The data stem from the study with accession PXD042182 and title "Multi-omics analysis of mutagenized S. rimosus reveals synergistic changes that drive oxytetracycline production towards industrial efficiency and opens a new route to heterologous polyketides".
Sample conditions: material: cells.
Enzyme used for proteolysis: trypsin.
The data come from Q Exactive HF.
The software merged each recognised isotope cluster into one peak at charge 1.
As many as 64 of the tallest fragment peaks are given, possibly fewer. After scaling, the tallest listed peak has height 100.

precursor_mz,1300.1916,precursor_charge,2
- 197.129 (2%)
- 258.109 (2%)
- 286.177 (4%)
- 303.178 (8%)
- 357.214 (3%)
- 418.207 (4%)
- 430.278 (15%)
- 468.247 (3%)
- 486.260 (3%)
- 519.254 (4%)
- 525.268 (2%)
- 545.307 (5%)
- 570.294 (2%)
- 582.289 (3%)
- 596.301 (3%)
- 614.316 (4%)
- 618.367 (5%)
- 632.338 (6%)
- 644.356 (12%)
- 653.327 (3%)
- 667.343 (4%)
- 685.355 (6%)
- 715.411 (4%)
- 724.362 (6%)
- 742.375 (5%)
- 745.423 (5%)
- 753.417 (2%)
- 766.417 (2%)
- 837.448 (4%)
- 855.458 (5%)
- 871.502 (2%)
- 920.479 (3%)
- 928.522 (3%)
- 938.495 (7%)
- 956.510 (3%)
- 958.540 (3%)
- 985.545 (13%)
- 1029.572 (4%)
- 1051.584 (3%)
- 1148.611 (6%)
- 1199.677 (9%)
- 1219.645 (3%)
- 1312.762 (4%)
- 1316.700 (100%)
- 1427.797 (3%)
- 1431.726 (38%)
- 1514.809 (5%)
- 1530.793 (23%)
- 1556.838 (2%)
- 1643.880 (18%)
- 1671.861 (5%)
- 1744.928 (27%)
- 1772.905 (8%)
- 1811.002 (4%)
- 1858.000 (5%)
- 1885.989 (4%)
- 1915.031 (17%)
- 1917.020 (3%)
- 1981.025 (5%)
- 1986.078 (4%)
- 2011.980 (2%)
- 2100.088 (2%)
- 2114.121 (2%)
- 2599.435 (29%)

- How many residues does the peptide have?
  The peptide has 27 residues.

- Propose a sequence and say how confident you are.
  - TALAEQAGLTLVDPAYGGGVAVDAALR (99%)

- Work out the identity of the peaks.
  258.109 = EQ internal, 286.177 = b3, 357.214 = b4, 430.278 = y4, 468.247 = b5-H2O, 486.260 = b5, 545.307 = y5, 596.301 = b6-H2O, 614.316 = b6, 667.343 = b7-H2O, 685.355 = b7, 715.411 = y7, 724.362 = b8-H2O, 742.375 = b8, 837.448 = b9-H2O, 855.458 = b9, 871.502 = y9, 928.522 = y10, 938.495 = b10-H2O, 956.510 = b10, 985.545 = y11, 1051.584 = b11-H2O, 1148.611 = y12, 1219.645 = y13, 1316.700 = y14, 1431.726 = y15, 1530.793 = y16, 1643.880 = y17, 1671.861 = b17, 1744.928 = y18, 1858.000 = y19, 1915.031 = y20, 1986.078 = y21, 2114.121 = y22

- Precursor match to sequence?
  Calculation gives m/z 1300.1899, hence an error of +1.3 ppm.

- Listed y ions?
  y4, y5, y7, y9, y10, y11, y12, y13, y14, y15, y16, y17, y18, y19, y20, y21 and y22.

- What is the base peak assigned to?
  m/z: 1316.700 | Ion: y14 | Description: the last 14 residues (PAYGGGVAVDAALR), charge 1+